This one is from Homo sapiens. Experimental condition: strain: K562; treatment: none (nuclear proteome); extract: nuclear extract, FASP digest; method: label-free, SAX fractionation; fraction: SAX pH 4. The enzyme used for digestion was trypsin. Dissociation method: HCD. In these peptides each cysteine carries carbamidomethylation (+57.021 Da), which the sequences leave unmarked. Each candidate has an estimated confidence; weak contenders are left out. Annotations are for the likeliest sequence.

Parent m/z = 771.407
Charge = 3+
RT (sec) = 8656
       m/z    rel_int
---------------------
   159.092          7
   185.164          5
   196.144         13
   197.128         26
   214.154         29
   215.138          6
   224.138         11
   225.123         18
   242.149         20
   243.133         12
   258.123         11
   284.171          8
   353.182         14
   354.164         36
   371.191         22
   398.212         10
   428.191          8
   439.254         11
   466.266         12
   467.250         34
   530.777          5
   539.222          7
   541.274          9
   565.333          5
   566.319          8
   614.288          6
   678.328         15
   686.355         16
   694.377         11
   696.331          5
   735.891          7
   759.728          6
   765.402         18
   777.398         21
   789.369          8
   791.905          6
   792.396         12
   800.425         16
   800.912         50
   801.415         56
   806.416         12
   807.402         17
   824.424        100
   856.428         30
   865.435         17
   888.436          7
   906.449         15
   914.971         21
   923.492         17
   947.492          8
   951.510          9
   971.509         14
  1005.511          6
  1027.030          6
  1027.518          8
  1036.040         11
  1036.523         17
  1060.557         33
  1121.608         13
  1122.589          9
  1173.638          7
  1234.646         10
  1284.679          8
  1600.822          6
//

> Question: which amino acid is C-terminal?
Lysine (K)

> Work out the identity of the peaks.
284.171: y2+; 398.212: y3+; 614.288: y5+; 824.424: y7+; 923.492: y8+; 1060.557: y9+; 530.777: y9++; 1173.638: y10+; 1600.822: y14+; 800.912: y14++; 865.435: y15++; 914.971: y16++; 971.509: y17++; 1036.040: y18++; 242.149: b2+; 371.191: b3+; 806.416: y7-H2O+; 807.402: y7-NH3+; 791.905: y14-H2O++; 792.396: y14-NH3++; 856.428: y15-H2O++; 906.449: y16-NH3++; 1027.030: y18-H2O++; 1027.518: y18-NH3++; 224.138: b2-H2O+; 225.123: b2-NH3+; 353.182: b3-H2O+; 354.164: b3-NH3+; 466.266: b4-H2O+; 467.250: b4-NH3+; 565.333: b5-H2O+; 566.319: b5-NH3+; 694.377: b6-H2O+; 1234.646: b11-H2O+; 686.355: b12-H2O++; 735.891: b13-H2O++; 214.154: a2+; 765.402: p-H2O+++; 197.128: internal VP; 215.138: internal LT; 243.133: internal LE; 428.191: internal PSGW; 439.254: internal LVEP; 541.274: internal PSGWI; 159.092: imm W; 801.415: y14++ isotope

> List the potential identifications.
QLELVEPSGWIHVPLTDNHK
Estimated confidence: 99%

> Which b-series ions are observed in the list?
b2 and b3.

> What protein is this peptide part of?
Anaphase-promoting complex subunit 10 (ANAPC10, Q9UM13), residues 110 to 129.